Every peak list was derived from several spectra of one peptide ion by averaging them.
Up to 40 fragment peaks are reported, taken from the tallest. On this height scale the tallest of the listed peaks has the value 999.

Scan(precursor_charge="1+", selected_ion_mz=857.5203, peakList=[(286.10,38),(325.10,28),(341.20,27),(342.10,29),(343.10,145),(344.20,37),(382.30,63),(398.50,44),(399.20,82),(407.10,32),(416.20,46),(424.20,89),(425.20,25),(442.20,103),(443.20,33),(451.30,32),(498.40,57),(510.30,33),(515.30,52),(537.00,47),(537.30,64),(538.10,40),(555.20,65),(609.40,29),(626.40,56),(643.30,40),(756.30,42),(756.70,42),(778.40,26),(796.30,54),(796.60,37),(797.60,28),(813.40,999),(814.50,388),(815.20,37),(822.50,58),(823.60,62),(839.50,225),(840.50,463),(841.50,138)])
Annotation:
- prec-NH3, 840.50
- prec-H2O, 839.50
- b3, 343.10
- b4, 442.20
- b4-H2O, 424.20
- y3-NH3, 399.20
- b5-H2O, 537.30
- b4 M+1, 443.20
- b4-H2O M+1, 425.20
Likeliest peptide: TIQVLQR, 99%
Mods: none
Backbone bonds with an ion: 2 of 6

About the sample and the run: Sample species: Escherichia coli. Peptide fragmentation: CID. Low-resolution MS/MS; allow 0.5 m/z on fragment masses.